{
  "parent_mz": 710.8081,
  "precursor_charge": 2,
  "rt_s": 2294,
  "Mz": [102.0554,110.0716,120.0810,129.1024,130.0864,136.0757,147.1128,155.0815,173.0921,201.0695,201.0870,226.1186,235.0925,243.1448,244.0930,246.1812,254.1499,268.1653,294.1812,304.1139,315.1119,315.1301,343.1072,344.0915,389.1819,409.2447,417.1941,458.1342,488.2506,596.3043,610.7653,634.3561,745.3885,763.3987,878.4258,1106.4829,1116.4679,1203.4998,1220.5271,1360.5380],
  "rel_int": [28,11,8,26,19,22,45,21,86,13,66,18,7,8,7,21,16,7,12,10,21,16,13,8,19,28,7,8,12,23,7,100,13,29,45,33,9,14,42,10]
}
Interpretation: AENC(+125.05)DEPQYVK
Match confidence: near certain, 99%
Also possible: n/a
Share of listed intensity explained: 82%
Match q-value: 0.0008
From protein: Small ribosomal subunit protein eS12 (rps-12, P49196)
Organism: Caenorhabditis elegans
Cleavage: one end was not made by the enzyme
Order not shown by the fragments: A1-E2, P7-Q8
Ion assignments: {"102.0554": "imm E", "129.1024": "y1-H2O", "130.0864": "y1-NH3", "136.0757": "imm Y", "147.1128": "y1", "173.0921": "a2", "201.0870": "b2", "226.1186": "PQ internal", "244.0930": "EN internal", "246.1812": "y2", "315.1119": "NC(+125.05)-CO internal", "315.1301": "b3", "343.1072": "NC(+125.05) internal", "344.0915": "C(+125.05)D internal", "389.1819": "PQY internal", "409.2447": "y3", "458.1342": "NC(+125.05)D internal", "488.2506": "PQYV internal", "610.7653": "y9++", "634.3561": "y5", "745.3885": "y6-H2O", "763.3987": "y6", "878.4258": "y7", "1106.4829": "y8", "1203.4998": "y9-NH3", "1220.5271": "y9"}

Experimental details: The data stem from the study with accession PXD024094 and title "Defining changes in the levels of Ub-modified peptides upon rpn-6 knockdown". Sampled organism(s): Caenorhabditis elegans. Worms lysed in urea, trypsin digested, diGly (K-ε-GG) antibody enrichment of Ub-peptides, C18 StageTip cleanup, label-free LC-MS/MS on Q Exactive Plus. Conditions of this sample: material: whole worms; genotype: wild type; time: day 5 of adulthood; extract: diGly (K-ε-GG) peptide enrichment; treatment: vector RNAi (control). Digestion protease: trypsin. The technique used to fragment the peptides was HCD.